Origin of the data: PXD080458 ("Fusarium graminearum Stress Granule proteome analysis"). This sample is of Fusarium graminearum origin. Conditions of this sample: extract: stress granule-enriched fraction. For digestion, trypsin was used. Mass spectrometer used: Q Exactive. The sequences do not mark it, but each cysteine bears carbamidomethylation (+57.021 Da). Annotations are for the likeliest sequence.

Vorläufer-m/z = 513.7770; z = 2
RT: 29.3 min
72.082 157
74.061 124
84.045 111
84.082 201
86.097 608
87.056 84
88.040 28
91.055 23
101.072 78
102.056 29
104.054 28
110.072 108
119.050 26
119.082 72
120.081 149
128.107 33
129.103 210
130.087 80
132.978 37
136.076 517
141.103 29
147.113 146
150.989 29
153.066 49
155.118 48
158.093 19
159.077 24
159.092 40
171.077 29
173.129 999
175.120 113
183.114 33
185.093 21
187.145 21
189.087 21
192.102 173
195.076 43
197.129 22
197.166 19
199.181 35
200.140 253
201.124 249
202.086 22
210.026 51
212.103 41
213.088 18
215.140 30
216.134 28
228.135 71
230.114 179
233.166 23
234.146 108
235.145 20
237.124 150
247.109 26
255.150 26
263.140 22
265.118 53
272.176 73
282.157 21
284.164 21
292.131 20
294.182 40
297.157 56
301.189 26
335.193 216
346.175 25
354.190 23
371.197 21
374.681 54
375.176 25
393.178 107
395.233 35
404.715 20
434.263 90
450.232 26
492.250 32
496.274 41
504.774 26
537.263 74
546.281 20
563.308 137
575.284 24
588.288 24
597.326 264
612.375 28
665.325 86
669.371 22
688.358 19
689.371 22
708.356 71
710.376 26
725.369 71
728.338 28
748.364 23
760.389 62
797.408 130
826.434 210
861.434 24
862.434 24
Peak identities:
  147.113 y1 +K
  234.146 y2 +S
  335.193 y3 +T
  434.263 y4 +V
  597.326 y5 +Y
  826.434 y7 +TQ
  201.124 b2 +SL
  129.103 y1-18
  130.087 y1-17
  216.134 y2-18
  708.356 y6-17
  354.190 y6-18(2+)
  404.715 y7-18(2+)
  183.114 b2-18
  284.164 b3-18
  575.284 b5-18
  862.434 b8-18
  173.129 a2
  504.774 precursor-18(2+)
  171.077 internal TS-18
  187.145 internal LT-28
  189.087 internal TS
  197.129 internal LT-18
  212.103 internal TQ-18
  215.140 internal LT
  230.114 internal TQ
  235.145 internal YV-28
  263.140 internal YV
  292.131 internal QY
  393.178 internal TQY
  492.250 internal TQYV
  72.082 V immonium
  74.061 T immonium
  84.045 Q-17 immonium
  84.082 K-17 immonium
  86.097 L/I immonium
  101.072 Q immonium
  136.076 Y immonium
Top hit: SLTQYVTSK (0.99)
Calculated monoisotopic mass: 1025.5393 Da | Explained intensity: 62% | Backbone bonds with an ion: 6 of 8 | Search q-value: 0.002 | Measured neutral mass: 1025.539 Da | Peptide ends: one end was not made by the enzyme | Order not shown by the fragments: S1-L2, T3-Q4